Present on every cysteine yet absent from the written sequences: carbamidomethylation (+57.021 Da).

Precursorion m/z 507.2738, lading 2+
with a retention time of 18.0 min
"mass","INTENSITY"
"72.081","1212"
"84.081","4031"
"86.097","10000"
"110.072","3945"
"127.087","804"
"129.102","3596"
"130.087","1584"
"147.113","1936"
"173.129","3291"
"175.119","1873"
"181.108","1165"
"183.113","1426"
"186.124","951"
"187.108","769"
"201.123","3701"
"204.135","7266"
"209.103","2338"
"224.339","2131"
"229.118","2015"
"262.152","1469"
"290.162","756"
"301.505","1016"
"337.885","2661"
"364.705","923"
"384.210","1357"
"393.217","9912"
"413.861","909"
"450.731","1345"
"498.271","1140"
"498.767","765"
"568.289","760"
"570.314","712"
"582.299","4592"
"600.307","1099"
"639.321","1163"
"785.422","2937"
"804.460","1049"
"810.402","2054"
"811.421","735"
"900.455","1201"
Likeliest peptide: LDGPVRGN(deam)GK [confident]
Modified residues: deamidation on N8; Molecular formula: C42H72N14O15; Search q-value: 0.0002; Organism: Streptomyces peucetius; Precursor neutral mass: 1012.533 Da; Order not fixed by the main ion series: P4-N8
What each peak is: 147.11 y1, 204.14 y2, 364.71 y7^2, 785.42 y8, 393.22 y8^2, 900.46 y9, 450.73 y9^2, 229.12 b2, 810.40 b8, 129.10 y1-H2O, 130.09 y1-NH3, 186.12 y2-H2O, 187.11 y2-NH3, 201.12 a2, 498.27 prec-H2O^2, 498.77 prec-NH3^2, 582.30 PVRGN(deam)G internal, 72.08 V immonium, 84.08 K-NH3 immonium, 86.10 L/I immonium

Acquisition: This sample is of Streptomyces peucetius subsp. caesius origin. Biomass lysed in SDS buffer, chloroform-methanol precipitation, RapiGest, DTT/iodoacetamide, trypsin digestion, StageTip C18 desalting; nanoLC (HSS T3 C18) on Q Exactive HF, positive DDA, MaxQuant LFQ. Proteins were proteolysed with trypsin. MS/MS on Q Exactive HF, fragmentation by HCD.